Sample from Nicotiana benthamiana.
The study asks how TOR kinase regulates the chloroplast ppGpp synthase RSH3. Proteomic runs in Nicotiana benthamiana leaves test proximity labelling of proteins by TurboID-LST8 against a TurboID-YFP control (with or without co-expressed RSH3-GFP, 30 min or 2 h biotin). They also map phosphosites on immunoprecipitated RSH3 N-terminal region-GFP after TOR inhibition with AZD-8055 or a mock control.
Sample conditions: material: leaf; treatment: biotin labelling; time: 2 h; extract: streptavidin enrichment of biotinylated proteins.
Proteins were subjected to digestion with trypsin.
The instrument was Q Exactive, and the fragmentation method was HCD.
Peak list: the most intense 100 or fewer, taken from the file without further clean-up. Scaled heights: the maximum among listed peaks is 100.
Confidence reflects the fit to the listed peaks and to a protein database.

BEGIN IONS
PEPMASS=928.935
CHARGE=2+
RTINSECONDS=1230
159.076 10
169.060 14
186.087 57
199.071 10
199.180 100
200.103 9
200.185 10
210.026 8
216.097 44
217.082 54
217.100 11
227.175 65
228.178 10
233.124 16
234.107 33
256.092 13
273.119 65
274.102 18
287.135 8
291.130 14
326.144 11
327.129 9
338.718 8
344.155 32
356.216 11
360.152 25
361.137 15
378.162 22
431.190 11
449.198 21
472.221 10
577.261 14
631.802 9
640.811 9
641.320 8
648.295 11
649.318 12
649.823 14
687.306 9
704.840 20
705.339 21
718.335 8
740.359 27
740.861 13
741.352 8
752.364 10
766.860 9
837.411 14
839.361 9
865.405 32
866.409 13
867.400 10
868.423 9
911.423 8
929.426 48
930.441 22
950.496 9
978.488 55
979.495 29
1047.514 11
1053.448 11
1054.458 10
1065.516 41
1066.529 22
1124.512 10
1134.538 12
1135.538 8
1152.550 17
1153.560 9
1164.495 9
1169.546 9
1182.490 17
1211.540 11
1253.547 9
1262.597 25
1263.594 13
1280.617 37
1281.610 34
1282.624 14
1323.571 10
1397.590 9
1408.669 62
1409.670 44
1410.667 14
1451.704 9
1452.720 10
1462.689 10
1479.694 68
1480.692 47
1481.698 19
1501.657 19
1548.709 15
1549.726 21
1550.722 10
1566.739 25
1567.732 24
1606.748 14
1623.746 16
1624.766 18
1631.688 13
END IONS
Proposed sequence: LLEGEDAHLSSQQASGQS (prob. 99%)
PTMs: none
Molecular formula: C75H121N23O32
Explained intensity: 80%
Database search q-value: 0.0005
Precursor neutral mass: 1855.855 Da
Interpreted peaks: [(159.076, "internal-AS"), (186.087, "internal-GQ"), (199.180, "a2"), (200.103, "internal-QA"), (200.185, "a2 13C"), (216.097, "y2-H2O"), (217.082, "y2-NH3"), (217.100, "y2-H2O 13C"), (227.175, "b2"), (228.178, "b2 13C"), (234.107, "y2"), (273.119, "y3-H2O"), (274.102, "y3-NH3"), (287.135, "internal-QAS"), (291.130, "y3"), (326.144, "internal-SQQ-H2O"), (344.155, "internal-SQQ"), (356.216, "b3"), (360.152, "y4-H2O"), (361.137, "y4-NH3"), (378.162, "y4"), (431.190, "y5-H2O"), (449.198, "y5"), (577.261, "y6"), (631.802, "b12-H2O++"), (640.811, "b12++"), (687.306, "y7-H2O"), (704.840, "b13++"), (705.339, "b13++ 13C"), (740.359, "b14++"), (740.861, "b14++ 13C"), (837.411, "a8"), (865.405, "b8"), (866.409, "b8 13C"), (867.400, "b17-H2O++"), (950.496, "a9"), (978.488, "b9"), (979.495, "b9 13C"), (1047.514, "b10-H2O"), (1065.516, "b10"), (1066.529, "b10 13C"), (1134.538, "b11-H2O"), (1135.538, "b11-H2O 13C"), (1152.550, "b11"), (1153.560, "b11 13C"), (1262.597, "b12-H2O"), (1263.594, "b12-H2O 13C"), (1280.617, "b12"), (1281.610, "b12 13C"), (1282.624, "b12 13C2"), (1408.669, "b13"), (1409.670, "b13 13C"), (1410.667, "b13 13C2"), (1451.704, "a14"), (1462.689, "b14-NH3"), (1479.694, "b14"), (1480.692, "b14 13C"), (1481.698, "b14 13C2"), (1501.657, "y15"), (1548.709, "b15-H2O"), (1549.726, "b15-NH3"), (1550.722, "b15-NH3 13C"), (1566.739, "b15"), (1567.732, "b15 13C"), (1606.748, "b16-NH3"), (1623.746, "b16")]